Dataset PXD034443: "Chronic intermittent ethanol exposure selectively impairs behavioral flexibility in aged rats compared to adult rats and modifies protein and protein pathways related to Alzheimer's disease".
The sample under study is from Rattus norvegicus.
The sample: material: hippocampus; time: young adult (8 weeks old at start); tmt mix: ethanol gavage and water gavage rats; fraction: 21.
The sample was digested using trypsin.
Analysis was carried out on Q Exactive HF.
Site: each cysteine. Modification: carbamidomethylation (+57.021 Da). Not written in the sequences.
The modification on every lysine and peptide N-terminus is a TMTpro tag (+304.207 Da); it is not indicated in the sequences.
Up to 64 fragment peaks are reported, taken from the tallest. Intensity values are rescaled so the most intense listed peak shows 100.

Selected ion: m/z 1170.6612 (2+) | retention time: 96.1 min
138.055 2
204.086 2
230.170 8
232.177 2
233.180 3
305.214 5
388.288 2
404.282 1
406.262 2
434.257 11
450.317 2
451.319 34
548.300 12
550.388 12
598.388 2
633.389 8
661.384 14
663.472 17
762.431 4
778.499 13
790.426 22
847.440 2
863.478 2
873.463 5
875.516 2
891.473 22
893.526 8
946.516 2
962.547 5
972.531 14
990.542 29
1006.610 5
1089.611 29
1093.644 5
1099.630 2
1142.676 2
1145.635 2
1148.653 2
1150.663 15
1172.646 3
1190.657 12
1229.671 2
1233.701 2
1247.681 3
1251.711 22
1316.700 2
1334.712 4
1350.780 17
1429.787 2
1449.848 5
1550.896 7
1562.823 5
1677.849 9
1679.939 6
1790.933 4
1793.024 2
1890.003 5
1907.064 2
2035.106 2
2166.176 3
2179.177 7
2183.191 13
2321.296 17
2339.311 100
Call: ENIETVVTGSLDDLVK (very high)
Molecular formula: C90[13C]14H176N20[15N]4O35
Theoretical neutral mass: 2339.3081 Da
Error: -0.1 ppm
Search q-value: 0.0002
Protein match: Superkiller complex protein 8 (Skic8, Q4V7A0)
Residues: 30-45
Observed mass: 2339.308 Da
Annotation: 305.21 = intact tag | 406.26 = a1 | 434.26 = b1 | 451.32 = y1 | 548.30 = b2 | 550.39 = y2 | 633.39 = a3 | 661.38 = b3 | 663.47 = y3 | 762.43 = a4 | 778.50 = y4 | 790.43 = b4 | 863.48 = a5 | 873.46 = b5-H2O | 875.52 = y5-H2O | 891.47 = b5 | 893.53 = y5 | 962.55 = a6 | 972.53 = b6-H2O | 990.54 = b6 | 1006.61 = y6 | 1089.61 = b7 | 1093.64 = y7 | 1150.66 = y8 | 1172.65 = b8-H2O | 1190.66 = b8 | 1229.67 = b9-H2O | 1233.70 = y9-H2O | 1247.68 = b9 | 1251.71 = y9 | 1316.70 = b10-H2O | 1334.71 = b10 | 1350.78 = y10 | 1429.79 = b11-H2O | 1449.85 = y11 | 1550.90 = y12 | 1562.82 = b12 | 1677.85 = b13 | 1679.94 = y13 | 1790.93 = b14 | 1793.02 = y14 | 1890.00 = b15 | 1907.06 = y15